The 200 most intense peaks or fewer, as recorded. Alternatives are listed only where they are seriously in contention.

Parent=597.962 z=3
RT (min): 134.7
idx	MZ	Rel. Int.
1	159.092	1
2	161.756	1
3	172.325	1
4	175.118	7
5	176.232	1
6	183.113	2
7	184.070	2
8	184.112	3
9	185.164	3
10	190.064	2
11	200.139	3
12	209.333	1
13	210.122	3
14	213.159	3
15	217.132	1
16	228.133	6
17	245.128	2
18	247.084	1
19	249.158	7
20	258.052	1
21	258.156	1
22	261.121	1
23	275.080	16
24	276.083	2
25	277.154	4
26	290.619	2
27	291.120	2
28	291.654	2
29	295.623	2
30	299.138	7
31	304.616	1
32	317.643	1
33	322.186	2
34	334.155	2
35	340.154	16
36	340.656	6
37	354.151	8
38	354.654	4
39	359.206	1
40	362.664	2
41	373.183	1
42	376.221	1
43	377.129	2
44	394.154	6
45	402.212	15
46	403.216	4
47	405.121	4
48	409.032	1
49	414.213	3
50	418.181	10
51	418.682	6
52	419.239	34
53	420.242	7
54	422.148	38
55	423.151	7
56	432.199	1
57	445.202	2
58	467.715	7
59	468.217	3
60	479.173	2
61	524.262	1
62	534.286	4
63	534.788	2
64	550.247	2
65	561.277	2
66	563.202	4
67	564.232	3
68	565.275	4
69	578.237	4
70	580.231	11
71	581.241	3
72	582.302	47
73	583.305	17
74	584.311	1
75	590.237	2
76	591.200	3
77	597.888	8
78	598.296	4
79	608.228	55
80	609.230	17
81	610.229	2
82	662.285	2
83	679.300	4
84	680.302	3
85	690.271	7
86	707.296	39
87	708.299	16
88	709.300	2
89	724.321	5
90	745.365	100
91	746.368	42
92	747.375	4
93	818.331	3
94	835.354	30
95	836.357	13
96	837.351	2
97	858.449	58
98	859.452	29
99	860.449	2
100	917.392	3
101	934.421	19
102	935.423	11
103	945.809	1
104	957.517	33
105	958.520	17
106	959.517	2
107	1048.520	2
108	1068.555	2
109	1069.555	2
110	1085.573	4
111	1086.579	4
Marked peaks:
745.365: y5
858.449: y6
608.228: b4
582.302: y4
746.368: y5 13C
707.296: b5
422.148: b3
419.239: y3
957.517: y7
835.354: b6
859.452: y6 13C
934.421: b7
958.520: y7 13C
583.305: y4 13C
609.230: b4 13C
275.080: b2
708.299: b5 13C
402.212: y3-NH3
836.357: b6 13C
935.423: b7 13C
580.231: a4
423.151: b3 13C
249.158: int LY-CO
420.242: y3 13C
175.118: y1
228.133: int VQ
394.154: a3
277.154: int LY
747.375: y5 13C2
565.275: y4-NH3
1086.579: y8 13C
679.300: a5
1085.573: y8
403.216: y3-NH3 13C
185.164: int VL-CO
818.331: b6-NH3
414.213: int WVQ
917.392: b7-NH3
210.122: y3++
200.139: int VQ-CO
680.302: a5 13C
213.159: int VL
860.449: y6 13C2
190.064: a1
245.128: int PF
1068.555: y8-NH3
709.300: b5 13C2
291.654: y4++
959.517: y7 13C2
276.083: b2 13C
1069.555: y8-NH3 13C
334.155: int FW
322.186: y2
610.229: b4 13C2
561.277: int FWVQ
247.084: a2
584.311: y4 13C2
261.121: int YP
376.221: int VLY
217.132: int PF-CO
373.183: y5++
159.092: imm. W
What it could be:
#1 (+57.02)-C(+57.02)GFWVQVLYYPFR - 0.70
Observed mass: 1790.864 Da

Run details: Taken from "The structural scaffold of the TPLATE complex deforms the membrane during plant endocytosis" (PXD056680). The sample under study is from Arabidopsis thaliana. enzyme=trypsin.